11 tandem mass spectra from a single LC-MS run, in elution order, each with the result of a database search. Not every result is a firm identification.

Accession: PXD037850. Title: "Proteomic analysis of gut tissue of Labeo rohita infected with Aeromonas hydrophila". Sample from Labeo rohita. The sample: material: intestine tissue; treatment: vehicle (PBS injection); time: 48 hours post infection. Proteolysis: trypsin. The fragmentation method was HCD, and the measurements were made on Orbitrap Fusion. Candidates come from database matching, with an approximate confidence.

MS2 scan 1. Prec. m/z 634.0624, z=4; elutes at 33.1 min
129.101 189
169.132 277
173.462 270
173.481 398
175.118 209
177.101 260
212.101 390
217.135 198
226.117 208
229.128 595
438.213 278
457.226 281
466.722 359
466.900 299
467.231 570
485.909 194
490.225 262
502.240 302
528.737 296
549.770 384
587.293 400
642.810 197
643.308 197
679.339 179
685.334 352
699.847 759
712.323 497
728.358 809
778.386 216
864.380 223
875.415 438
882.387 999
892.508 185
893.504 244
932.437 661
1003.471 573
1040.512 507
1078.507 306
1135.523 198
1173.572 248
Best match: GDAGPKGEP[+15.9949]GPVGPQGLAGP[+15.9949]SGEEGKR
Confidence: weak, 40%
Could also be: other (weak, 60%)
Fragment annotation: 882.387 b(10); 728.358 y(15)++; 699.847 y(14)++; 932.437 y(9); 1003.471 y(10); 712.323 b(8); 875.415 y(8); 587.293 y(12)++; 466.722 y(9)++; 1078.507 b(12); 502.240 y(10)++; 466.900 y(14)+++; 438.213 y(8)++; 490.225 b(11)++; 1173.572 y(12); 864.380 b(10)-H2O; 175.118 y(1); 226.117 internal-PQ; 1135.523 b(13); 643.308 y(13)-NH3++ iso1; 642.810 y(13)-NH3++; 485.909 y(15)+++

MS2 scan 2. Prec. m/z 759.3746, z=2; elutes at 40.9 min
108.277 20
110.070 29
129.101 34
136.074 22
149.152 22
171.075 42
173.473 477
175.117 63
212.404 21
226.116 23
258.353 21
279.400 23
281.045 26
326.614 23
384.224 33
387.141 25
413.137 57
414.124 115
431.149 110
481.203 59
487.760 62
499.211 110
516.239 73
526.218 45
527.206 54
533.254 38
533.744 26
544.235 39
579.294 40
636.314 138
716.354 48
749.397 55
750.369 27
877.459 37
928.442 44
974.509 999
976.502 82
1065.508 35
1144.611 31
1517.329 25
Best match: DGSNGIPGAIGPP[+15.9949]GHR
Confidence: moderate, 70%
Could also be: other (very weak, 30%)
Fragment annotation: 974.509 y(10); 636.314 y(6); 414.124 b(5)-NH3; 431.149 b(5); 516.239 a(6); 175.117 y(1); 487.760 y(10)++; 413.137 b(5)-H2O; 749.397 y(7); 527.206 b(6)-NH3; 526.218 b(6)-H2O; 171.075 internal-P[+15.9949]G; 579.294 y(5); 544.235 b(6); 877.459 y(9); 1144.611 y(12); 110.070 imm H; 750.369 precursor-H2O++; 226.116 internal-PGA

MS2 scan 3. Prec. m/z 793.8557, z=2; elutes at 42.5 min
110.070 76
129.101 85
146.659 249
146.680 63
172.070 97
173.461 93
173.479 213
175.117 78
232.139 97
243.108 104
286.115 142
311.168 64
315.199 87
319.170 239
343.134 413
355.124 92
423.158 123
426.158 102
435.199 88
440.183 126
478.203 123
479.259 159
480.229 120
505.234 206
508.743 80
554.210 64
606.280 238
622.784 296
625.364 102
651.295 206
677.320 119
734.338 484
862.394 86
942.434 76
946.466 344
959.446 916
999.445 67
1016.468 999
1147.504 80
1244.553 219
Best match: [+43.0058]-GANGPMGPQGATGESGR
Confidence: strong, 85%
Could also be: other (very weak, 15%)
Modifications: carbamylation on the N-terminus | Share of listed intensity explained: 74% | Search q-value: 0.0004
Fragment annotation: 1016.468 y(11); 959.446 y(10); 734.338 y(8); 343.134 b(4); 622.784 y(13)++; 319.170 y(3); 606.280 y(6); 1244.553 y(13); 505.234 y(5); 651.295 y(14)++; 286.115 b(3); 440.183 b(5); 423.158 b(5)-NH3; 480.229 y(10)++; 677.320 y(7); 243.108 internal-ANG; 172.070 b(2); 232.139 y(2); 862.394 y(9); 1147.504 y(12); 508.743 y(11)++; 175.117 y(1); 942.434 y(10)-NH3; 999.445 y(11)-NH3

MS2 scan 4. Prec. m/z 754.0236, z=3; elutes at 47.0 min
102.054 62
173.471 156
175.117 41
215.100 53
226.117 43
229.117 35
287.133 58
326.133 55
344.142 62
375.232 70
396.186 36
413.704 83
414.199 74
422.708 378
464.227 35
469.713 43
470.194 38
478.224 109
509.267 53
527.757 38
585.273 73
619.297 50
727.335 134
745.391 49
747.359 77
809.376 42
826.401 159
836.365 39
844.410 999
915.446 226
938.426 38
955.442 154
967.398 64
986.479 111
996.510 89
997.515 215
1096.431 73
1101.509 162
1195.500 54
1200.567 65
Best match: RNRC[+57.0215]SVAATAVYTNSMQ[+0.9840]SSR
Confidence: weak, 40%
Could also be: other (weak, 60%)
Fragment annotation: 844.410 b(7); 422.708 b(7)++; 915.446 b(8); 826.401 b(15)++; 478.224 y(4); 413.704 b(7)-H2O++; 414.199 b(7)-NH3++; 175.117 y(1)

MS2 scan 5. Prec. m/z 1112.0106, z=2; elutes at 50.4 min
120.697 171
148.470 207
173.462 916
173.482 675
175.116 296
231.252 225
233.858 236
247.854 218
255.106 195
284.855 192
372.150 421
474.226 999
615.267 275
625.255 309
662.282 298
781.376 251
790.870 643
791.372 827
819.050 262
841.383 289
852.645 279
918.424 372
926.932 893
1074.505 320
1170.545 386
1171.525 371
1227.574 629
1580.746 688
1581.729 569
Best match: GDAGAP[+15.9949]GTPGAQGPP[+15.9949]GLQGMP[+15.9949]GER
Confidence: very weak, 35%
Could also be: other (moderate, 65%)
Fragment annotation: 474.226 y(4); 791.372 y(16)++ iso1; 1580.746 y(16); 790.870 y(16)++; 1227.574 y(12); 372.150 b(5); 1170.545 y(11); 1074.505 y(23)-H2O++; 625.255 b(8)-H2O; 662.282 y(6); 175.116 y(1); 841.383 y(17)++

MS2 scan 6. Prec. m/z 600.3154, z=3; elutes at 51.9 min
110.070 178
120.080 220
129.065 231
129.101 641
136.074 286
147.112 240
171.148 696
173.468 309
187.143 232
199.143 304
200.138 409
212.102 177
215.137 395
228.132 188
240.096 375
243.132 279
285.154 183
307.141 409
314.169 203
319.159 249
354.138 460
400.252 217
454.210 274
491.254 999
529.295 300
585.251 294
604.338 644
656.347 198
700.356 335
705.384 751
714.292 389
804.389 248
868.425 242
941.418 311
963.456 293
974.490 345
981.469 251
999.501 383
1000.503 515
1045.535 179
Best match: LQ[+0.9840]LDHQTGSLTITNTR
Confidence: strong, 90%
Could also be: none found
Modifications: deamidation on Q2 | Share of listed intensity explained: 27% | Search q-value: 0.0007
Fragment annotation: 491.254 y(4); 705.384 y(6); 604.338 y(5); 215.137 a(2); 243.132 b(2); 454.210 b(4)-NH3; 804.389 b(15)-NH3++; 110.070 imm H

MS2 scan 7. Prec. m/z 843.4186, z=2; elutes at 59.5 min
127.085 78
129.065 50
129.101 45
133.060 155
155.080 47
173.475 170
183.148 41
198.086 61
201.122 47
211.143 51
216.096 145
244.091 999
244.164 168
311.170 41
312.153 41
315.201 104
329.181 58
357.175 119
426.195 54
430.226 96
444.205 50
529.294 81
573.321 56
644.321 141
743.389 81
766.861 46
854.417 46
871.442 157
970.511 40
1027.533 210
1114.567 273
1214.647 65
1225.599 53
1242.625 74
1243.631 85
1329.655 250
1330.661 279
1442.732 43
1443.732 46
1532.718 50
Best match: N[+0.9840]QISQSGVQVDVDAPK
Confidence: strong, 85%
Could also be: NQ[+0.9840]ISQSGVQVDVDAPK (very weak, 10%)
The site of the modification is ambiguous.
Modifications: deamidation on N1 | Share of listed intensity explained: 80% | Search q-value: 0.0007
Fragment annotation (top candidate): 244.091 b(2); 1330.661 y(13) iso1; 1114.567 y(11); 1329.655 y(13); 1027.533 y(10); 244.164 y(2); 871.442 y(8); 216.096 a(2); 644.321 y(6); 357.175 b(3); 315.201 y(3); 430.226 y(4); 1243.631 y(12) iso1; 743.389 y(7); 529.294 y(5); 1242.625 y(12); 329.181 a(3); 426.195 b(4)-H2O; 1225.599 y(12)-NH3; 444.205 b(4); 201.122 internal-IS; 854.417 y(8)-NH3; 1443.732 y(14) iso1; 129.101 y(1)-H2O; 1442.732 y(14); 970.511 y(9)

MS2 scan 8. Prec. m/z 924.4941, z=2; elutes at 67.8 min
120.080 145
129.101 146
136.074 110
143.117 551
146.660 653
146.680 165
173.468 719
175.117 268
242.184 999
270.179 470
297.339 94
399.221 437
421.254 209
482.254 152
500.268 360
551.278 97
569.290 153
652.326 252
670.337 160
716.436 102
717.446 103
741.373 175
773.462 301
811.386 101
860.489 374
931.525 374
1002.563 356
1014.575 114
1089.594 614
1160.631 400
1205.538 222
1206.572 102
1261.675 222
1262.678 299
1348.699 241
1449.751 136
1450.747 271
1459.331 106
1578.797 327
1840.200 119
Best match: [+57.0215]-LVETSTASAASGPVVFVR
Confidence: moderate, 70%
Could also be: other (very weak, 30%)
Fragment annotation: 242.184 a(2); 1089.594 y(11); 143.117 a(1); 270.179 b(2); 399.221 b(3); 1160.631 y(12); 860.489 y(8); 931.525 y(9); 500.268 b(4); 1002.563 y(10); 1578.797 y(16); 773.462 y(7); 1262.678 y(13) iso1; 175.117 y(1); 1348.699 y(14); 1261.675 y(13); 421.254 y(3); 741.373 b(7)-H2O; 670.337 b(6)-H2O; 569.290 b(5)-H2O; 482.254 b(4)-H2O; 120.080 imm F; 1449.751 y(15); 716.436 y(6)

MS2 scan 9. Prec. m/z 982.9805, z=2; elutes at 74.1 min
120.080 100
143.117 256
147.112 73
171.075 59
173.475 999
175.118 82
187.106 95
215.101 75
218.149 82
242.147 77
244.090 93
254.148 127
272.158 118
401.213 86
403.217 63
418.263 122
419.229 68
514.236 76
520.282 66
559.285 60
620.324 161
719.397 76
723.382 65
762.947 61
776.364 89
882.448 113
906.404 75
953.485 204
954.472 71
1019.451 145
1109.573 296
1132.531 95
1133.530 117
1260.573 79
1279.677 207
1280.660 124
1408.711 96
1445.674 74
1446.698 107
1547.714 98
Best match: [+57.0215]-LTFTGQQINEAAC[+57.0215]DLAR
Confidence: weak, 40%
Could also be: other (weak, 60%)
Fragment annotation: 143.117 a(1); 1019.451 y(9); 254.148 b(2)-H2O; 272.158 b(2); 1133.530 y(10) iso1; 120.080 imm F; 1132.531 y(10); 776.364 y(7); 401.213 b(3)-H2O; 175.118 y(1); 1260.573 y(11); 1445.674 y(13); 419.229 b(3); 520.282 b(4); 559.285 b(5)-H2O

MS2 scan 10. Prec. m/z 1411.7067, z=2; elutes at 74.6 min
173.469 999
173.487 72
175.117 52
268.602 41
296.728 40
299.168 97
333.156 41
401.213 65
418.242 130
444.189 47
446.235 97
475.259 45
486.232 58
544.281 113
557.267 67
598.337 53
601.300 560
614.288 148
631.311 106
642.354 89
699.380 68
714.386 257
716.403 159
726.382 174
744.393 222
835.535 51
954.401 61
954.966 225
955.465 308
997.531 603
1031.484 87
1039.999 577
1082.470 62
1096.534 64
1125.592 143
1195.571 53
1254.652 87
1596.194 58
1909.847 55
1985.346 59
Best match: GFAGLQGLP[+15.9949]GPP[+15.9949]GTTGEQGAP[+15.9949]GIIGPSGQR
Confidence: very weak, 35%
Could also be: other (moderate, 65%)
Fragment annotation: 997.531 y(10); 1039.999 y(22)++; 601.300 y(6); 955.465 y(20)++ iso1; 714.386 y(7); 954.966 y(20)++; 744.393 b(8); 726.382 b(8)-H2O; 716.403 a(8); 614.288 b(7)-NH3; 1125.592 y(12); 418.242 a(5); 544.281 y(5); 631.311 b(7); 299.168 internal-GLQ; 446.235 b(5); 1031.484 y(22)-NH3++; 557.267 b(6)-NH3; 1096.534 y(23)++; 175.117 y(1); 333.156 b(4)

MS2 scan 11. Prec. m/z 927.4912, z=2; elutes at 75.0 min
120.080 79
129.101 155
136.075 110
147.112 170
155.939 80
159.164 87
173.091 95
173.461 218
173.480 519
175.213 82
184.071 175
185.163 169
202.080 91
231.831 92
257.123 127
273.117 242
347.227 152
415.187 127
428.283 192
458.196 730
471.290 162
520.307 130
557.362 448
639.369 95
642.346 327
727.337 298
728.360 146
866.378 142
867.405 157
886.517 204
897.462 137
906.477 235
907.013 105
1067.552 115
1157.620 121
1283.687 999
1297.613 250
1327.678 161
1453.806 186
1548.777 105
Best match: [+43.0058]-SAAQGIPYHSEIPISLK
Confidence: strong, 90%
Could also be: none found
Modifications: carbamylation on the N-terminus | Share of listed intensity explained: 57% | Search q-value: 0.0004
Fragment annotation: 1283.687 y(11); 458.196 b(5); 557.362 y(5); 642.346 y(11)++; 727.337 internal-PYHSEI; 1297.613 b(12); 273.117 b(3); 886.517 y(8); 1453.806 y(13); 184.071 b(2)-H2O; 147.112 y(1); 129.101 y(1)-H2O; 347.227 y(3); 257.123 internal-AQG; 136.075 imm Y; 202.080 b(2)